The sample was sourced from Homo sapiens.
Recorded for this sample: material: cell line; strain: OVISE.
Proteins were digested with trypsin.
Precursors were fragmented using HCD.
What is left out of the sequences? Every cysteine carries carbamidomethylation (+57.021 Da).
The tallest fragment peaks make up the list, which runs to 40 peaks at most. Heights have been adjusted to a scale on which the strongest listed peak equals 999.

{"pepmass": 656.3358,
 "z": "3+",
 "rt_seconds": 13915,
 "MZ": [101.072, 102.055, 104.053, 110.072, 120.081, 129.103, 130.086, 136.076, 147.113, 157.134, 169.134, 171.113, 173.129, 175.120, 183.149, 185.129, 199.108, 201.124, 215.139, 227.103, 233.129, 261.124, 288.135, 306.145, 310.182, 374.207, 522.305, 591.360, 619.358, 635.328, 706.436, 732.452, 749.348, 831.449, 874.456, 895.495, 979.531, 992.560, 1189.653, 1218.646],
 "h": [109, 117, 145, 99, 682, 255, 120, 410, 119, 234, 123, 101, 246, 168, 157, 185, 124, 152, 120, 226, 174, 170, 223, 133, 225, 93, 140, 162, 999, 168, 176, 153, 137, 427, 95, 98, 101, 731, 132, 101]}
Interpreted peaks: 175.120 = y1; 522.305 = y4; 619.358 = y5; 310.182 = y5^2+; 732.452 = y6; 895.495 = y7; 992.560 = y8; 1218.646 = y10; 306.145 = b3; 749.348 = b7; 288.135 = b3-18; 173.129 = internal LS-28; 199.108 = internal PE-28; 201.124 = internal LS; 227.103 = internal PE; 233.129 = internal PY-28; 261.124 = internal PY; 374.207 = internal PYL; 101.072 = imm. Q; 102.055 = imm. E; 120.081 = imm. F; 136.076 = imm. Y
Candidate sequences:
1. ASFLSDQPEPYLPFLSR, high, 99%
Monoisotopic mass: 1965.9836 Da | Precursor mass error: +1.0 ppm | Measured neutral mass: 1965.986 Da | Residues the ladder does not order: A1-F3, L4-Q7, P8-E9, F14-S16